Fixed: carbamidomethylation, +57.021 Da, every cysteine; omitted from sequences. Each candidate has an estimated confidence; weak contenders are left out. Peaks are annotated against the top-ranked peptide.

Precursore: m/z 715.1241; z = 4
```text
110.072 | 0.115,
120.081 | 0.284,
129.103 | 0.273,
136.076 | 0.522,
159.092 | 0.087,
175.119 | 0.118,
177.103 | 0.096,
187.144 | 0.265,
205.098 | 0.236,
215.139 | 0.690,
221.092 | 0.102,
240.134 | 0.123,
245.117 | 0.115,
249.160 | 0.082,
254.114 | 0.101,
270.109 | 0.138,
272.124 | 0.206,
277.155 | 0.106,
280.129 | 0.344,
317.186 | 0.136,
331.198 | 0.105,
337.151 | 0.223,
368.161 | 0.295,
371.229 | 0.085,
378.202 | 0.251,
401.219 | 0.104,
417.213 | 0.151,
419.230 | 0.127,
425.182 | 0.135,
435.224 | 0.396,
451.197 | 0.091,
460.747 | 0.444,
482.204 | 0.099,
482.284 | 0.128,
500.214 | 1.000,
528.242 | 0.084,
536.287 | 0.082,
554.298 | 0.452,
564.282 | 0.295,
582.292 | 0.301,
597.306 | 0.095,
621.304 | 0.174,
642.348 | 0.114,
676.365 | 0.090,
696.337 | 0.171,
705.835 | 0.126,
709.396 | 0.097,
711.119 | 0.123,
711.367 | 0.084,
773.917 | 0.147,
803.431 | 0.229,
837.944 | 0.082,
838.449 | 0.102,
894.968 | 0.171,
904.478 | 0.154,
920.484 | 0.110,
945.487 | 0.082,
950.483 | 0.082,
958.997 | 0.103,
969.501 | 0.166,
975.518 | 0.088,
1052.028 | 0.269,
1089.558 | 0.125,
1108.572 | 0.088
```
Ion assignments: 175.119 y1 +R | 482.284 y4 +HVA | 676.365 y6 +GH | 920.484 y8 +PF | 460.747 y8^2 | 709.396 y12^2 | 773.917 y13^2 +E | 837.944 y14^2 +Q | 894.968 y15^2 +N | 958.997 y16^2 +Q | 1052.028 y18^2 +GE | 1108.572 y19^2 +L | 371.229 b3 +KEI | 642.348 b6 +AAE | 969.501 b17^2 | 950.483 y16-NH3^2 | 240.134 b2-H2O | 254.114 internal-AAE-H2O | 272.124 internal-AAE | 500.214 internal-EQNQ | 110.072 imm H | 120.081 imm F | 838.449 y14^2 M+1
Rank 1: KEIAAELGEQNQELIRDPFGHHVAR - 0.99
Precursor mass error: +1.5 ppm | Bond coverage: 12 of 24 | Taxon: Homo sapiens | Observed mass: 2856.467 Da

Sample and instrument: The sample was taken from Homo sapiens. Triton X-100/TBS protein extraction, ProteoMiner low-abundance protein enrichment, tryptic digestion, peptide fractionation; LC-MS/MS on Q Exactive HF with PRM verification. Sample details: material: kidney tissue; method: LC-MS/MS, Q Exactive HF. The protease used was trypsin. Fragmentation used: HCD.